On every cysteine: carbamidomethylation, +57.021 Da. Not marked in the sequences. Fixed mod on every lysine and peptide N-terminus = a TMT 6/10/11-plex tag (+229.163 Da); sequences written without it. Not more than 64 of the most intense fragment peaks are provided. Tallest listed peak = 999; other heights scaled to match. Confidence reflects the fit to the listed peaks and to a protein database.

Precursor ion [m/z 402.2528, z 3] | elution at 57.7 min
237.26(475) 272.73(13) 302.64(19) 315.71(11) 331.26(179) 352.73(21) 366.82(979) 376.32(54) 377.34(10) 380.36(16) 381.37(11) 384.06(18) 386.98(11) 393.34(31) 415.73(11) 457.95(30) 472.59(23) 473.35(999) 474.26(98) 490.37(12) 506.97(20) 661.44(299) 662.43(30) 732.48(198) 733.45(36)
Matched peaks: 237.26 (y2(2+)); 331.26 (b4(2+)); 366.82 (b5(2+)); 376.32 (y1); 377.34 (y1 M+1); 473.35 (y2); 474.26 (y2 M+1); 661.44 (b4); 662.43 (b4 M+1); 732.48 (b5); 733.45 (b5 M+1)
Peptide: VFQGAPK
Est. probability: 0.95
Molecular formula: C51[13C]8H95N11[15N]2O13 | Monoisotopic mass: 1203.7381 Da | Mass error: -1.3 ppm | Share of listed intensity explained: 93% | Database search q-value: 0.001 | From protein: ATP-dependent RNA helicase DHX33 (DHX33, Q9H6R0) | Location: 339-345 | Species: Homo sapiens | Observed mass: 1203.737 Da | Order not fixed by the main ion series: V1-G4

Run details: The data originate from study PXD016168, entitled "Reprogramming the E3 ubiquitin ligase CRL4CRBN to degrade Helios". This one is from Homo sapiens. The sample: run type: fraction series; strain: Jurkat; material: cells; health: T-cell acute lymphoblastic leukemia cell line; time: 4 hours; tmt channels: vehicle (DMSO) x3, ALV1 1 µM, ALV2 1 µM; fraction: 24. Proteins were proteolysed with trypsin. Spectra were recorded on Orbitrap Fusion Lumos using CID fragmentation. Fragment tolerance: 0.5 m/z.